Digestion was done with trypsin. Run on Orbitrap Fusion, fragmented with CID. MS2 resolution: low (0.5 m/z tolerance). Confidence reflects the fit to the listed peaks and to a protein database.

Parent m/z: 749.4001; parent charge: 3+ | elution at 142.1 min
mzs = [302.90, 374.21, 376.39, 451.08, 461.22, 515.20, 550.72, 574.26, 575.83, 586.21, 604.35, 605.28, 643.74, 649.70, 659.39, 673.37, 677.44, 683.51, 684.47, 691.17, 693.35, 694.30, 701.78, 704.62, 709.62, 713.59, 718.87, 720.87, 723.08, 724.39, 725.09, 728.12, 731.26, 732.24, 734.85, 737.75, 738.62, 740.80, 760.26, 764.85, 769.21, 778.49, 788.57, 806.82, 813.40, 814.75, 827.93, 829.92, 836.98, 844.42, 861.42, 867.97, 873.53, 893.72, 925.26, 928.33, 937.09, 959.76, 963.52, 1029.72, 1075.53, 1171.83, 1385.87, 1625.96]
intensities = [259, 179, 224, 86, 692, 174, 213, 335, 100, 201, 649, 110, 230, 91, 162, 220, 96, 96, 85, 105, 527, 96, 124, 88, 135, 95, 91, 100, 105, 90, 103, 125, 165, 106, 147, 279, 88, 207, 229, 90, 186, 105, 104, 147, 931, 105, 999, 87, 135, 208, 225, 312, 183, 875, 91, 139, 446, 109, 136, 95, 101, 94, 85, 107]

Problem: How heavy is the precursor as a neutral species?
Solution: 2245.178 Da, the result of (m/z minus 1.00728) times 3.

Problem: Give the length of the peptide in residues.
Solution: A total of 20 residues.

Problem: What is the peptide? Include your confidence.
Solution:
#1 [TMT6plex]-SADDLLGQAADVTSVLSAQR (very high, 99%)

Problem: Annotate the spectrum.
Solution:
m/z 374.21: y3
m/z 461.22: y4
m/z 574.26: y5
m/z 673.37: y6
m/z 760.26: y7
m/z 861.42: y8
m/z 1075.53: y10
m/z 701.78: y14²⁺
m/z 814.75: y16²⁺
m/z 731.26: b5
m/z 844.42: b6
m/z 586.21: b10²⁺
m/z 643.74: b11²⁺
m/z 693.35: b12²⁺
m/z 836.98: b15²⁺
m/z 893.72: b16²⁺
m/z 937.09: b17²⁺
m/z 734.85: b13-H2O²⁺
m/z 778.49: b14-H2O²⁺
m/z 827.93: b15-H2O²⁺
m/z 963.52: b18-H2O²⁺

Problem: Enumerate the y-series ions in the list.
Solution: y3, y4, y5, y6, y7, y8, y10, y14 and y16.

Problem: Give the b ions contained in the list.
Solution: b5, b6, b10, b11, b12, b15, b16 and b17.

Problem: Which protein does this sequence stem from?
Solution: UV-damage endonuclease (PAPYR_2137, A0ABQ8UQX1), residues 709 to 728.